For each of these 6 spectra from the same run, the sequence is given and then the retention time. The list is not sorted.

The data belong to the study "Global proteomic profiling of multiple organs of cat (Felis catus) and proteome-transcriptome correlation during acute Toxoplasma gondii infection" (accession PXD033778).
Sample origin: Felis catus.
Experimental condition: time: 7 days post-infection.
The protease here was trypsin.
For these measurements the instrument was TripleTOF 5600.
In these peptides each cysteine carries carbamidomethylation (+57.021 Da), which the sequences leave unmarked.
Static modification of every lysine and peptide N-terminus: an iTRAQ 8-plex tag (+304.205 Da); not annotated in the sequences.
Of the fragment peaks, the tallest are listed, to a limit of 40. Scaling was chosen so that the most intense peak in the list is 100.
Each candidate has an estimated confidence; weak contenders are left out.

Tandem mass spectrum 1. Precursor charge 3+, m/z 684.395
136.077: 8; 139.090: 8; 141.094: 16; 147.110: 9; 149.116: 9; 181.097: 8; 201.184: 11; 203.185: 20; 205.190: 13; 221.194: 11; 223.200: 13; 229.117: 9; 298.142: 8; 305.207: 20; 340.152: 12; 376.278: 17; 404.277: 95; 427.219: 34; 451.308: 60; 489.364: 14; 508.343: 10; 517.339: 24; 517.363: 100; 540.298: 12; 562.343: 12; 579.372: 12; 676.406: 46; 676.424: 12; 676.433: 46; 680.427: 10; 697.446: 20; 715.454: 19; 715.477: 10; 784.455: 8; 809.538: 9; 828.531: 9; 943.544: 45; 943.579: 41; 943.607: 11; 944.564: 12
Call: VLPTIDLSTMPQK (90%)
Matched peaks:
136.077: 8 [unknown]; 139.090: 8 [unknown]; 141.094: 16 [unknown]; 147.110: 9 [unknown]; 149.116: 9 [unknown]; 181.097: 8 [unknown]; 201.184: 11 [unknown]; 203.185: 20 [unknown]; 205.190: 13 [unknown]; 221.194: 11 [unknown]; 223.200: 13 [unknown]; 229.117: 9 [int ID]; 298.142: 8 [unknown]; 305.207: 20 [unknown]; 340.152: 12 [unknown]; 376.278: 17 [unknown]; 404.277: 95 [b1]; 427.219: 34 [int PTID]; 451.308: 60 [unknown]; 489.364: 14 [a2]; 508.343: 10 [unknown]; 517.339: 24 [unknown]; 517.363: 100 [b2]; 540.298: 12 [int PTIDL]; 562.343: 12 [y2-NH3]; 579.372: 12 [y2]; 676.406: 46 [unknown]; 676.424: 12 [unknown]; 676.433: 46 [y3]; 680.427: 10 [unknown]; 697.446: 20 [b4-H2O]; 715.454: 19 [unknown]; 715.477: 10 [b4]; 784.455: 8 [unknown]; 809.538: 9 [unknown]; 828.531: 9 [unknown]; 943.544: 45 [unknown]; 943.579: 41 [b6]; 943.607: 11 [unknown]; 944.564: 12 [unknown]
Elution time: 40.1 minutes

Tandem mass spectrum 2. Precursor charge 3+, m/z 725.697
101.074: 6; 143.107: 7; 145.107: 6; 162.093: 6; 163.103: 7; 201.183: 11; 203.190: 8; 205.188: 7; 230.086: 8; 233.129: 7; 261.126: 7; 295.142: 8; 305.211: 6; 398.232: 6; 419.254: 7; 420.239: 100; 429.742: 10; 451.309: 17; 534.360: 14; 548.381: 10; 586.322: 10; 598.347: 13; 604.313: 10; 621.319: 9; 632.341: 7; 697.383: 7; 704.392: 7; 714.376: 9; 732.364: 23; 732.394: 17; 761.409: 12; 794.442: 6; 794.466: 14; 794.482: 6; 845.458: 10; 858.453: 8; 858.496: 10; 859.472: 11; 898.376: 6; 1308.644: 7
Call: DPSQIDNNEPYM(+15.99)K (99%)
Matched peaks:
101.074: 6 [unknown]; 143.107: 7 [unknown]; 145.107: 6 [unknown]; 162.093: 6 [unknown]; 163.103: 7 [unknown]; 201.183: 11 [unknown]; 203.190: 8 [unknown]; 205.188: 7 [unknown]; 230.086: 8 [unknown]; 233.129: 7 [unknown]; 261.126: 7 [unknown]; 295.142: 8 [unknown]; 305.211: 6 [whole tag]; 398.232: 6 [unknown]; 419.254: 7 [unknown]; 420.239: 100 [b1]; 429.742: 10 [y4^2]; 451.309: 17 [y1]; 534.360: 14 [unknown]; 548.381: 10 [unknown]; 586.322: 10 [b3-H2O]; 598.347: 13 [y2]; 604.313: 10 [b3]; 621.319: 9 [unknown]; 632.341: 7 [unknown]; 697.383: 7 [unknown]; 704.392: 7 [unknown]; 714.376: 9 [b4-H2O]; 732.364: 23 [unknown]; 732.394: 17 [b4]; 761.409: 12 [y3]; 794.442: 6 [unknown]; 794.466: 14 [y4-CH4SO]; 794.482: 6 [unknown]; 845.458: 10 [b5]; 858.453: 8 [y4]; 858.496: 10 [unknown]; 859.472: 11 [unknown]; 898.376: 6 [unknown]; 1308.644: 7 [unknown]
Elution time: 21.5 minutes

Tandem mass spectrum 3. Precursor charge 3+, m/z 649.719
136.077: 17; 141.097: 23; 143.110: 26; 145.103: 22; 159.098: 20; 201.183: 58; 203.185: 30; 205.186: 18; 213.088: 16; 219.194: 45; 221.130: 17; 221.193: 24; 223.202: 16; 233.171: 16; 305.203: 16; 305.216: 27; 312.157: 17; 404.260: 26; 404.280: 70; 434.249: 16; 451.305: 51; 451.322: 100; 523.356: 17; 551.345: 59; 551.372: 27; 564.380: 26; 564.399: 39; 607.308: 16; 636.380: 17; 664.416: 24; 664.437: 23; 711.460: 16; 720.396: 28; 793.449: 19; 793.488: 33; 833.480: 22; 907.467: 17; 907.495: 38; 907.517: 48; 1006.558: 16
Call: VFLENVETFIK (99%)
Matched peaks:
136.077: 17 [unknown]; 141.097: 23 [unknown]; 143.110: 26 [unknown]; 145.103: 22 [unknown]; 159.098: 20 [unknown]; 201.183: 58 [unknown]; 203.185: 30 [unknown]; 205.186: 18 [unknown]; 213.088: 16 [unknown]; 219.194: 45 [unknown]; 221.130: 17 [unknown]; 221.193: 24 [unknown]; 223.202: 16 [unknown]; 233.171: 16 [unknown]; 305.203: 16 [unknown]; 305.216: 27 [unknown]; 312.157: 17 [unknown]; 404.260: 26 [unknown]; 404.280: 70 [b1]; 434.249: 16 [unknown]; 451.305: 51 [unknown]; 451.322: 100 [y1]; 523.356: 17 [a2]; 551.345: 59 [b2]; 551.372: 27 [unknown]; 564.380: 26 [unknown]; 564.399: 39 [y2]; 607.308: 16 [unknown]; 636.380: 17 [unknown]; 664.416: 24 [unknown]; 664.437: 23 [b3]; 711.460: 16 [y3]; 720.396: 28 [unknown]; 793.449: 19 [unknown]; 793.488: 33 [b4]; 833.480: 22 [unknown]; 907.467: 17 [unknown]; 907.495: 38 [unknown]; 907.517: 48 [b5]; 1006.558: 16 [unknown]
Elution time: 49.8 minutes

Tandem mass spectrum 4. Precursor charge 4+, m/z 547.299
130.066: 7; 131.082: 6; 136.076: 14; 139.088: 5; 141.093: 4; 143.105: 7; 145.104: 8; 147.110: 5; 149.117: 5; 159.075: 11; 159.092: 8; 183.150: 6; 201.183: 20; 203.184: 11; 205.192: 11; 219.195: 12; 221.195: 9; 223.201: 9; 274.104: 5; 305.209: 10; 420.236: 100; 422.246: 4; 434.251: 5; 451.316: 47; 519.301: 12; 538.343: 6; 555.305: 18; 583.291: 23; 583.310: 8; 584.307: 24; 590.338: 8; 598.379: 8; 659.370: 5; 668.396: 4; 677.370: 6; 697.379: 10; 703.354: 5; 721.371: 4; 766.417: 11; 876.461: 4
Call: DVASAQWSPLSTTSK (99%)
Matched peaks:
130.066: 7 [unknown]; 131.082: 6 [unknown]; 136.076: 14 [unknown]; 139.088: 5 [unknown]; 141.093: 4 [unknown]; 143.105: 7 [unknown]; 145.104: 8 [unknown]; 147.110: 5 [unknown]; 149.117: 5 [unknown]; 159.075: 11 [int AS]; 159.092: 8 [W immonium]; 183.150: 6 [unknown]; 201.183: 20 [unknown]; 203.184: 11 [unknown]; 205.192: 11 [unknown]; 219.195: 12 [unknown]; 221.195: 9 [unknown]; 223.201: 9 [unknown]; 274.104: 5 [unknown]; 305.209: 10 [whole tag]; 420.236: 100 [b1]; 422.246: 4 [unknown]; 434.251: 5 [unknown]; 451.316: 47 [y1]; 519.301: 12 [b2]; 538.343: 6 [y2]; 555.305: 18 [unknown]; 583.291: 23 [unknown]; 583.310: 8 [unknown]; 584.307: 24 [unknown]; 590.338: 8 [b3]; 598.379: 8 [unknown]; 659.370: 5 [unknown]; 668.396: 4 [unknown]; 677.370: 6 [b4]; 697.379: 10 [unknown]; 703.354: 5 [unknown]; 721.371: 4 [unknown]; 766.417: 11 [unknown]; 876.461: 4 [b6]
Elution time: 32.1 minutes

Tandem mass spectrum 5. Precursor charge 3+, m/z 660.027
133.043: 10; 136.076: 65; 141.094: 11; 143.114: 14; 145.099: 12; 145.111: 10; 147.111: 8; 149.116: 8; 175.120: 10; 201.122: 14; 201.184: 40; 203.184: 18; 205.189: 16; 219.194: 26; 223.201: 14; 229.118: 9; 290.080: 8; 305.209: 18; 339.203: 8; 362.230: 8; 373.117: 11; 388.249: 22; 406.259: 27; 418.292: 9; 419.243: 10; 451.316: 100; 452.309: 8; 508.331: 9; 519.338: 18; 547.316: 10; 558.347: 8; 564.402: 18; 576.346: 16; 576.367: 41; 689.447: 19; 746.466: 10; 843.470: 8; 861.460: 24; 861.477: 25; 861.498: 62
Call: TLGLGDYCETIK (99%)
Matched peaks:
133.043: 10 [C(cam) immonium]; 136.076: 65 [Y immonium]; 141.094: 11 [unknown]; 143.114: 14 [unknown]; 145.099: 12 [unknown]; 145.111: 10 [unknown]; 147.111: 8 [unknown]; 149.116: 8 [unknown]; 175.120: 10 [unknown]; 201.122: 14 [unknown]; 201.184: 40 [unknown]; 203.184: 18 [unknown]; 205.189: 16 [unknown]; 219.194: 26 [unknown]; 223.201: 14 [unknown]; 229.118: 9 [unknown]; 290.080: 8 [int CE]; 305.209: 18 [whole tag]; 339.203: 8 [unknown]; 362.230: 8 [unknown]; 373.117: 11 [unknown]; 388.249: 22 [unknown]; 406.259: 27 [b1]; 418.292: 9 [unknown]; 419.243: 10 [unknown]; 451.316: 100 [y1]; 452.309: 8 [unknown]; 508.331: 9 [unknown]; 519.338: 18 [b2]; 547.316: 10 [unknown]; 558.347: 8 [b3-H2O]; 564.402: 18 [y2]; 576.346: 16 [unknown]; 576.367: 41 [b3]; 689.447: 19 [b4]; 746.466: 10 [b5]; 843.470: 8 [unknown]; 861.460: 24 [unknown]; 861.477: 25 [unknown]; 861.498: 62 [b6]
Elution time: 32.9 minutes

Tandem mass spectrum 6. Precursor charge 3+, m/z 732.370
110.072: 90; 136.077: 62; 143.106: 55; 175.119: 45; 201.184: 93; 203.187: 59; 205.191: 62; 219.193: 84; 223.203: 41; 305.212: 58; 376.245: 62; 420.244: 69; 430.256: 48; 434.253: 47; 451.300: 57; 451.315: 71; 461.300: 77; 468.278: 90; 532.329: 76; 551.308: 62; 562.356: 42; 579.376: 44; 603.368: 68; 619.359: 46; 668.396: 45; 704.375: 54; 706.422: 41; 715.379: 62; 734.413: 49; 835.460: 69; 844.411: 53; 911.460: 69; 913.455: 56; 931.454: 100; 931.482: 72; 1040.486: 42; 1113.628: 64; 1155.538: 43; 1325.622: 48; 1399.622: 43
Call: GVAAMTMDEDYQQK (99%)
Matched peaks:
110.072: 90 [unknown]; 136.077: 62 [Y immonium]; 143.106: 55 [unknown]; 175.119: 45 [unknown]; 201.184: 93 [unknown]; 203.187: 59 [unknown]; 205.191: 62 [unknown]; 219.193: 84 [unknown]; 223.203: 41 [unknown]; 305.212: 58 [whole tag]; 376.245: 62 [unknown]; 420.244: 69 [unknown]; 430.256: 48 [unknown]; 434.253: 47 [unknown]; 451.300: 57 [unknown]; 451.315: 71 [y1]; 461.300: 77 [b2]; 468.278: 90 [unknown]; 532.329: 76 [b3]; 551.308: 62 [unknown]; 562.356: 42 [y2-NH3]; 579.376: 44 [y2]; 603.368: 68 [b4]; 619.359: 46 [unknown]; 668.396: 45 [unknown]; 704.375: 54 [unknown]; 706.422: 41 [a5]; 715.379: 62 [unknown]; 734.413: 49 [b5]; 835.460: 69 [b6]; 844.411: 53 [unknown]; 911.460: 69 [unknown]; 913.455: 56 [unknown]; 931.454: 100 [unknown]; 931.482: 72 [unknown]; 1040.486: 42 [unknown]; 1113.628: 64 [unknown]; 1155.538: 43 [unknown]; 1325.622: 48 [unknown]; 1399.622: 43 [unknown]
Elution time: 29.9 minutes